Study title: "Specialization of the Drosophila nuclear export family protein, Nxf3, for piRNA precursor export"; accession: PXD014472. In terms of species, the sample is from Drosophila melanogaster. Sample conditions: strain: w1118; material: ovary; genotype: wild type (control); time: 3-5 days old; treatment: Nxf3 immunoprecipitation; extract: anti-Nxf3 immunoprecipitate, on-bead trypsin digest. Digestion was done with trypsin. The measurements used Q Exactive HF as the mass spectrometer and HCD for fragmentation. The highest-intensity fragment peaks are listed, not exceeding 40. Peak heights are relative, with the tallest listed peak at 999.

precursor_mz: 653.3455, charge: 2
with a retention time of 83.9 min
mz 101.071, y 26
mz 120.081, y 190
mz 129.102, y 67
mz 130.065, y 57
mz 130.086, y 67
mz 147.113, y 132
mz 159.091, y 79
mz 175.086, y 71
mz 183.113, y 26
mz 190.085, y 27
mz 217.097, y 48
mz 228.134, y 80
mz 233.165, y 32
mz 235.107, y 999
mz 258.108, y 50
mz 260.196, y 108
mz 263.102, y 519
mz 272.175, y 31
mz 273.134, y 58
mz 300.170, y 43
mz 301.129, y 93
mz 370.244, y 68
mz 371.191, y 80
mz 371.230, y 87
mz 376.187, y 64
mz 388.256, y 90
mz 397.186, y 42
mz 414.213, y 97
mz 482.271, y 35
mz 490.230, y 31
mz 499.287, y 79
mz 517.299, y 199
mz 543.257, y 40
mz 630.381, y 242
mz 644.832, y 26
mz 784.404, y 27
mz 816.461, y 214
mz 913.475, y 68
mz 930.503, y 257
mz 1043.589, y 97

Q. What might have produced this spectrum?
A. DFLNWLEQLK, 0.99

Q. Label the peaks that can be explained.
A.
a2: 235.107
b2: 263.102
y7: 930.503
y5: 630.381
y6: 816.461
y4: 517.299
immonium F: 120.081
y1: 147.113
y2: 260.196
internal LNW: 414.213
y8: 1043.589
internal NW: 301.129
y3: 388.256
y3-NH3: 371.230
internal LEQ: 371.191
internal LN: 228.134
immonium W: 159.091
y4-H2O: 499.287
y3-H2O: 370.244
y7-NH3: 913.475
y1-H2O: 129.102
y1-NH3: 130.086
b3: 376.187
internal NW-CO: 273.134
internal EQ: 258.108
internal WL: 300.170
internal NWLE: 543.257
internal WL-CO: 272.175
b4: 490.230
precursor-NH3^2: 644.832
immonium Q: 101.071